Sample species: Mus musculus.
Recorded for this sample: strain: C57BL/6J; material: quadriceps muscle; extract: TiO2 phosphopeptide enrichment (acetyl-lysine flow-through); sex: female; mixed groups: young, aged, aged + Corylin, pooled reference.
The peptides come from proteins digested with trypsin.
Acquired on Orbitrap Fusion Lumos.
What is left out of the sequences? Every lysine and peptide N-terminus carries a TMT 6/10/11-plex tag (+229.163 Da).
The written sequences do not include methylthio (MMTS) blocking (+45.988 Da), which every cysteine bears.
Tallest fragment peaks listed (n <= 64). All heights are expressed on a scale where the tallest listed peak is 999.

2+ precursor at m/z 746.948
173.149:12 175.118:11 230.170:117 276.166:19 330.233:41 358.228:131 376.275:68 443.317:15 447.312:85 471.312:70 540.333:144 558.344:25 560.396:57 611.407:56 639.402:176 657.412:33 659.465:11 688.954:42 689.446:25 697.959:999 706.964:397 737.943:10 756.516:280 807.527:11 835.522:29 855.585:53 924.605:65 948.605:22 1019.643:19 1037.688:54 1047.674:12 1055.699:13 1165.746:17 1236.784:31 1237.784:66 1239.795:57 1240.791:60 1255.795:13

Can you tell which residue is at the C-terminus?
Lysine [K].

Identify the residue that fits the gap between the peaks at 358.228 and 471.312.
The separation is 113.084, consistent with leucine or isoleucine (L/I) at residue mass 113.084.

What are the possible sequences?
1) QLS[Phospho]VPVIAK: 0.99

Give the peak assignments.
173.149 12 none
175.118 11 none
230.170 117 cleaved tag
276.166 19 none
330.233 41 y4++
358.228 131 b1
376.275 68 y1
443.317 15 a2
447.312 85 y2
471.312 70 b2
540.333 144 b3-H3PO4
558.344 25 none
560.396 57 y3
611.407 56 none
639.402 176 b4-H3PO4
657.412 33 none
659.465 11 y4
688.954 42 none
689.446 25 none
697.959 999 precursor-H3PO4++
706.964 397 none
737.943 10 precursor-H2O++
756.516 280 y5
807.527 11 none
835.522 29 b6-H3PO4
855.585 53 y6
924.605 65 y7-H3PO4
948.605 22 b7-H3PO4
1019.643 19 b8-H3PO4
1037.688 54 y8-H3PO4
1047.674 12 none
1055.699 13 none
1165.746 17 none
1236.784 31 none
1237.784 66 none
1239.795 57 none
1240.791 60 none
1255.795 13 none

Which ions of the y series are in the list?
y1, y2, y3, y4, y5 and y6.

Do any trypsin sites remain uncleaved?
No, none.

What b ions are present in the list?
b1 and b2.